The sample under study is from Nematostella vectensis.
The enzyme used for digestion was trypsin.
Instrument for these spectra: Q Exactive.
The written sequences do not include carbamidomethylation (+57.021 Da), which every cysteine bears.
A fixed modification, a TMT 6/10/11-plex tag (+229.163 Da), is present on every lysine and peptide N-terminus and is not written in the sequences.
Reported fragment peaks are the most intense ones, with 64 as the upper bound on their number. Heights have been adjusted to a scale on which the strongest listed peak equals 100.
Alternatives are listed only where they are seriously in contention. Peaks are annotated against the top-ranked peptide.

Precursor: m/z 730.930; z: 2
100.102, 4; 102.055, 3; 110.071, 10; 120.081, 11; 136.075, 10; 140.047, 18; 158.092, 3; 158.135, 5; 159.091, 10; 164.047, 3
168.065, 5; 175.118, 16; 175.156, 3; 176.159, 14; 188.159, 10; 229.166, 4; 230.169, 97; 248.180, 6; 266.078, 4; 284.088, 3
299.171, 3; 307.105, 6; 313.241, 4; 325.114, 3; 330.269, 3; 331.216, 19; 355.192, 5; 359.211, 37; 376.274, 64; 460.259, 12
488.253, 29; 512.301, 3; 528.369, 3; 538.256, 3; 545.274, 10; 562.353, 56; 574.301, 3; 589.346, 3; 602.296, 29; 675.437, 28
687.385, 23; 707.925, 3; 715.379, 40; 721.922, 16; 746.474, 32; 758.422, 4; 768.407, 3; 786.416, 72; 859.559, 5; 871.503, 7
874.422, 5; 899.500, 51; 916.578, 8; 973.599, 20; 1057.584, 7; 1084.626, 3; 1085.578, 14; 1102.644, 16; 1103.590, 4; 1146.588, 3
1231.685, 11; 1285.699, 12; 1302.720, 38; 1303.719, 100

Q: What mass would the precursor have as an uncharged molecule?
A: First m/z − 1.00728, then × 2: 1459.845 Da.

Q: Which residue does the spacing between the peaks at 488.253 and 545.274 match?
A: The gap is 57.021, which matches glycine (G), residue mass 57.021.

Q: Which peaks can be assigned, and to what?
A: {"y1": 376.274, "y2": 562.353, "y3": 675.437, "y4": 746.474, "y5": 859.559, "y6": 916.578, "y7": 973.599, "y8": 1102.644, "b1": 359.211, "b2": 488.253, "b3": 545.274, "b4": 602.296, "b5": 715.379, "b6": 786.416, "b7": 899.500, "b8": 1085.578, "y8-H2O": 1084.626, "b6-H2O": 768.407, "a1": 331.216, "a2": 460.259, "a4": 574.301, "a5": 687.385, "a6": 758.422, "a7": 871.503, "a8": 1057.584, "prec-H2O++": 721.922, "internal GGIA": 299.171, "imm E": 102.055, "imm W": 159.091, "intact tag": 230.169}

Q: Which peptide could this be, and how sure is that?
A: {"EEGGIALWK": 0.99}

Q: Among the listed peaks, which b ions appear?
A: b1, b2, b3, b4, b5, b6, b7 and b8.

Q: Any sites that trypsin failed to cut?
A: No, none.

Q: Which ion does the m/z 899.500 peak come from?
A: What appears at m/z 899.500 is b7, namely the first 7 residues (EEGGIAL), charge 1+.

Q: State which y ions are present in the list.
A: y1, y2, y3, y4, y5, y6, y7 and y8.